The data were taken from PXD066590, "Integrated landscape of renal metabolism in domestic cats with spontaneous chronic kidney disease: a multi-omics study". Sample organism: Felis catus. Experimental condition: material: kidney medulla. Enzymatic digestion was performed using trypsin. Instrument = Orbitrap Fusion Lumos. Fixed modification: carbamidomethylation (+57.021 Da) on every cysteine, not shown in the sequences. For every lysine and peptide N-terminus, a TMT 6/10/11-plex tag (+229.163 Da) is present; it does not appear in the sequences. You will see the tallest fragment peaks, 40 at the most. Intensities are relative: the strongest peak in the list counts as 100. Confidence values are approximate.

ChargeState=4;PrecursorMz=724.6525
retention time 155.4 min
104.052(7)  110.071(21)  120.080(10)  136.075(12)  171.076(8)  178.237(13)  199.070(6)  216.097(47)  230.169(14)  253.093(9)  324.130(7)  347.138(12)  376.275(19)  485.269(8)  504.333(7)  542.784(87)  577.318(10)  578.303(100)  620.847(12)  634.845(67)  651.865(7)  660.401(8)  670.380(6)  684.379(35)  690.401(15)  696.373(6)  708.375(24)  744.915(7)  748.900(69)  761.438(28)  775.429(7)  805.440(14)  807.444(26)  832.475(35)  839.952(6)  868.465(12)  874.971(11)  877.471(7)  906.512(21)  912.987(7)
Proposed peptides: {"YVSEVVIGAPYSVTAELLDHFK": 0.90}
Mods: only the fixed ones; Calculated mass: 2894.5835 Da; Precursor mass error: -0.9 ppm; Cleavages seen: 9 of 21; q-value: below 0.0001; From protein: ethanolamine-phosphate cytidylyltransferase (PCYT2, A0ABI7YHN7); Organism: Felis catus; Neutral mass: 2894.581 Da; Stretches of unproven order: Y1-E4, I7-A9, P10-Y11, S12-V13, T14-L18, H20-F21
Peak labels:
104.052(7) [unassigned]  110.071(21) [imm(H)]  120.080(10) [imm(F)]  136.075(12) [imm(Y)]  171.076(8) [unassigned]  178.237(13) [unassigned]  199.070(6) [unassigned]  216.097(47) [unassigned]  230.169(14) [whole tag]  253.093(9) [unassigned]  324.130(7) [unassigned]  347.138(12) [unassigned]  376.275(19) [y1]  485.269(8) [unassigned]  504.333(7) [unassigned]  542.784(87) [unassigned]  577.318(10) [unassigned]  578.303(100) [unassigned]  620.847(12) [unassigned]  634.845(67) [unassigned]  651.865(7) [y9++]  660.401(8) [y3]  670.380(6) [unassigned]  684.379(35) [unassigned]  690.401(15) [unassigned]  696.373(6) [unassigned]  708.375(24) [b4]  744.915(7) [y11++]  748.900(69) [unassigned]  761.438(28) [unassigned]  775.429(7) [y4]  805.440(14) [unassigned]  807.444(26) [b5]  832.475(35) [unassigned]  839.952(6) [unassigned]  868.465(12) [unassigned]  874.971(11) [y13++]  877.471(7) [unassigned]  906.512(21) [b6]  912.987(7) [unassigned]